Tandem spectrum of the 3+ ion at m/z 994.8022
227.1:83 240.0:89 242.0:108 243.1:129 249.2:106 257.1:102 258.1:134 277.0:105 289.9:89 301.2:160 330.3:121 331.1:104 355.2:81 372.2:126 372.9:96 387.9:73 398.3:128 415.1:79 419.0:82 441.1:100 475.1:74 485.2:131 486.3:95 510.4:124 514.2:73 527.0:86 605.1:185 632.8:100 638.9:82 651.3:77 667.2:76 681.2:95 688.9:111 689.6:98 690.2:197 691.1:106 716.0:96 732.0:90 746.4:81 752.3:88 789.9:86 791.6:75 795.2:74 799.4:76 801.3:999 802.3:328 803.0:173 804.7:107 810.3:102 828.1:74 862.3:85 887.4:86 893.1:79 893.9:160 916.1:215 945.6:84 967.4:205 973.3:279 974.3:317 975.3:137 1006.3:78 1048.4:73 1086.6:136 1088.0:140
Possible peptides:
1. NAADIYRNENTDLSGVYIGDPVWEDR (confidence 99%)
Modifications: none
Calculated mass: 2981.3791 Da
Mass error: +1.9 ppm
Backbone bonds with an ion: 9 of 25
Taxon: Bacillus subtilis
Precursor neutral mass: 2981.385 Da
Labelled peaks: 240.0 b3-NH3, 257.1 b3, 289.9 y2, 372.2 b4, 419.0 y3, 485.2 b5, 605.1 y4, 801.3 y6, 802.3 y6 13C, 973.3 y8, 1086.6 y9

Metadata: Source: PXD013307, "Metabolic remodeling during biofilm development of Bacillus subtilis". The sample was prepared from Bacillus subtilis subsp. subtilis NCIB 3610 = ATCC 6051 = DSM 10. Recorded for this sample: strain: NCIB 3610; material: pellicle biofilm cells; time: 28 h. Enzymatic digestion was performed using trypsin. Ions fragmented via HCD. Fragments were measured at unit resolution, so match them within 0.5 m/z.